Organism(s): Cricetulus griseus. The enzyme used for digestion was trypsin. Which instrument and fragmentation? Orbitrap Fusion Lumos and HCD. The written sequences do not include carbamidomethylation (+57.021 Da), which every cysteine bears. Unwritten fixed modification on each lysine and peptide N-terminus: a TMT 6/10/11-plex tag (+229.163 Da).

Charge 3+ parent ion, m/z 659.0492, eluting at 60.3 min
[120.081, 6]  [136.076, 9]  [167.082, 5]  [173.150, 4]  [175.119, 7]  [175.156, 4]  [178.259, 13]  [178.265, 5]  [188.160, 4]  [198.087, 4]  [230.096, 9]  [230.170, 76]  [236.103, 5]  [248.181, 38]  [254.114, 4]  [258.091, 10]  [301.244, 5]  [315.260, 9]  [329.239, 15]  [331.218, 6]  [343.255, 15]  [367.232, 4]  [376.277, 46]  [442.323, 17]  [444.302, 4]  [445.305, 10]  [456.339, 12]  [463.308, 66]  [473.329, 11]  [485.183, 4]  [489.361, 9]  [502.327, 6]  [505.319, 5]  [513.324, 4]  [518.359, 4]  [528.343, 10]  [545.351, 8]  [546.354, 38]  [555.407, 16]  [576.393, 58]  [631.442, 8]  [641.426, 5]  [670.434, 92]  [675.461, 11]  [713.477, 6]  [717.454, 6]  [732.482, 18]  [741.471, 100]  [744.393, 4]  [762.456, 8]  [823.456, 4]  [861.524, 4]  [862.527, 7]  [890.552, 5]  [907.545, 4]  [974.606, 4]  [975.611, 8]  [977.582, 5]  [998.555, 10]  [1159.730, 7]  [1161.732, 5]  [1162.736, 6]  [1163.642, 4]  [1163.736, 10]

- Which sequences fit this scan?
  VLLDAPCSGTGVISK (99%)

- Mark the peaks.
  376.277: y1, 463.308: y2, 576.393: y3, 675.461: y4, 732.482: y5, 890.552: y7, 977.582: y8, 329.239: b1, 442.323: b2, 555.407: b3, 670.434: b4, 741.471: b5, 998.555: b7, 301.244: a1, 713.477: a5, 230.096: internal-PC-CO, 258.091: internal-PC, 230.170: intact tag